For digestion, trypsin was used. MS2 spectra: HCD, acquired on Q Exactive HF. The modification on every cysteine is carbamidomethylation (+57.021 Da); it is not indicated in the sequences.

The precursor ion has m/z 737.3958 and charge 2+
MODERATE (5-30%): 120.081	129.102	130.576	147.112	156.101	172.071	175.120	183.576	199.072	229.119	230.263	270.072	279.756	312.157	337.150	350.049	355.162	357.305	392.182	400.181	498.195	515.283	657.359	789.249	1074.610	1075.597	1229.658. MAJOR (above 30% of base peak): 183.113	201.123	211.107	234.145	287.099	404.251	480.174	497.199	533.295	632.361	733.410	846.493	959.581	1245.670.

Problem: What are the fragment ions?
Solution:
129.102  y1-H2O
147.112  y1
172.071  int GN
201.123  a2
211.107  b2-H2O
229.119  b2
234.145  y2
287.099  int GND
400.181  b4
404.251  y4
497.199  b5-H2O
515.283  y5-H2O
533.295  y5
632.361  y6
733.410  y7
846.493  y8
959.581  y9
1074.610  y10
1245.670  y12

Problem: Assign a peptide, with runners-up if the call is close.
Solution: EVGNDLLTVEGLSK - 99%

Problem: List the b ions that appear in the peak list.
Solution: b2 and b4.

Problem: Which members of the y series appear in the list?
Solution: y1, y2, y4, y5, y6, y7, y8, y9, y10 and y12.

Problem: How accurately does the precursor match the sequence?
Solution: Calc. m/z 737.3934, error +3.3 ppm.